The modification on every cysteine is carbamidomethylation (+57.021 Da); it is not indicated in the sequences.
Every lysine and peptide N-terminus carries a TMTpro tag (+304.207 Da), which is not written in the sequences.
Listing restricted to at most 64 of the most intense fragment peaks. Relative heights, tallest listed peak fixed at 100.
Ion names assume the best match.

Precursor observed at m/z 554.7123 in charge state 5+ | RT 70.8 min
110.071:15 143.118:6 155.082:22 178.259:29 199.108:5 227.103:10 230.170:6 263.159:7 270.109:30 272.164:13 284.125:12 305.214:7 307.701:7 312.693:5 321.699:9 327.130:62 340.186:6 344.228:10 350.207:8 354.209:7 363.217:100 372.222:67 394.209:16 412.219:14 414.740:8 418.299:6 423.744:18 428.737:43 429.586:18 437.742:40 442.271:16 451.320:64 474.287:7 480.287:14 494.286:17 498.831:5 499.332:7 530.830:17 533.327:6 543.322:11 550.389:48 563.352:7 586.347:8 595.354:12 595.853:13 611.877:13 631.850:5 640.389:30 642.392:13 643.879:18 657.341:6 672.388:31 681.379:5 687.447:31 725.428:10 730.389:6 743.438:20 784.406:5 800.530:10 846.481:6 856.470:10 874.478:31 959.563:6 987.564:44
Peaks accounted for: 451.32 y1 +K; 550.39 y2 +V; 687.45 y3 +H; 344.23 y3^2; 800.53 y4 +L; 474.29 y5^2 +M(ox); 530.83 y6^2 +L; 595.35 y7^2 +E; 643.88 y8^2 +P; 429.59 y8^3; 672.39 y9^2 +G; 442.27 b1 +H; 543.32 b2 +T; 272.16 b2^2; 642.39 b3 +V; 321.70 b3^2; 743.44 b4 +T; 372.22 b4^2; 874.48 b5 +M; 437.74 b5^2; 987.56 b6 +I; 494.29 b6^2; 657.34 b10^2; 498.83 y6-CH4SO^2; 563.35 y7-CH4SO^2; 586.35 y7-H2O^2; 611.88 y8-CH4SO^2; 640.39 y9-CH4SO^2; 263.16 b2-H2O^2; 312.69 b3-H2O^2; 725.43 b4-H2O; 363.22 b4-H2O^2; 856.47 b5-H2O; 428.74 b5-H2O^2; 846.48 a5; 959.56 a6; 155.08 int PG; 199.11 int PE-CO; 227.10 int PE; 270.11 int PGD; 284.13 int GPE; 327.13 int PGDG; 340.19 int PEL; 110.07 immonium H; 305.21 whole tag; 595.85 y7^2 iso1
Top candidate: HTVTMIPGDGIGPELM(ox)LHVK
Match probability: 0.99
Modifications: oxidation on M16; Formula: C111[13C]14H207N27[15N]4O34S2; Theoretical neutral mass: 2768.5214 Da; Precursor error: +1.3 ppm; Matched intensity: 85%; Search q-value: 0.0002; From protein: Isocitrate dehydrogenase [NAD] subunit gamma 1, mitochondrial (Idh3g, P70404)

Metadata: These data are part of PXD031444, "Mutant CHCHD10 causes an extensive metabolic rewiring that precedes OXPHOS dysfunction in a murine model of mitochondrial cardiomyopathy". Organism: Mus musculus. The sample: material: heart. The peptides result from digestion with trypsin. MS/MS on Orbitrap Fusion Lumos, fragmentation by HCD.